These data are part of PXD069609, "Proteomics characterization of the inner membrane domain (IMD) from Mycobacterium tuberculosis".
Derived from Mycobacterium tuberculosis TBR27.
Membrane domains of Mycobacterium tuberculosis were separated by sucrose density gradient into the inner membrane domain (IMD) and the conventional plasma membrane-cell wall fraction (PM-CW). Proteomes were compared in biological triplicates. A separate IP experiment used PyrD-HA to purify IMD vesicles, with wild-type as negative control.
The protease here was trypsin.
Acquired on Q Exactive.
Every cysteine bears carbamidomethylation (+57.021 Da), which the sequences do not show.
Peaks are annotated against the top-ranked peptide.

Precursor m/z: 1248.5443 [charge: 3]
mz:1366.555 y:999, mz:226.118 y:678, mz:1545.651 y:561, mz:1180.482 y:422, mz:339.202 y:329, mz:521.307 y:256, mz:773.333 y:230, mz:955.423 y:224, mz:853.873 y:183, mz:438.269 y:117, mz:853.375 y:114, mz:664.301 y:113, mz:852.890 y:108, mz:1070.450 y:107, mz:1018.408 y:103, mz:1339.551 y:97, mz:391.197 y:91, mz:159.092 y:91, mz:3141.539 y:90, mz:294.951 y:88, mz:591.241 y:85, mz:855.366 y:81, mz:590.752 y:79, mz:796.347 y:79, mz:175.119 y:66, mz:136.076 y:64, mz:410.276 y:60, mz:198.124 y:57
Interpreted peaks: 175.119 y1, 391.197 y3, 664.301 y5, 955.423 y7, 1070.450 y8, 1545.651 y12, 773.333 y12++, 1180.482 b10, 590.752 b10++, 1366.555 b11, 796.347 b13++, 852.890 b14++, 591.241 y9-NH3++, 198.124 int PQ-CO, 226.118 int PQ, 339.202 int PQL, 438.269 int PQLV, 136.076 Imm-Y, 159.092 Imm-W
Matches:
  DATDEERAEYWPQLVTMYPSYQDYQSWTDR, strong, 90%
Modifications: none
Calculated mass: 3742.6158 Da
Precursor mass error: -1.3 ppm
Explained intensity: 81%
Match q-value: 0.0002
Source protein: Deazaflavin-dependent nitroreductase (ddn, P9WP15)
Taxon: Mycobacterium tuberculosis
Precursor neutral mass: 3742.611 Da
Stretches of unproven order: D1-Y10, P12-Q13, V15-Y18, P19-Q22, Y24-Q25, S26-W27, T28-D29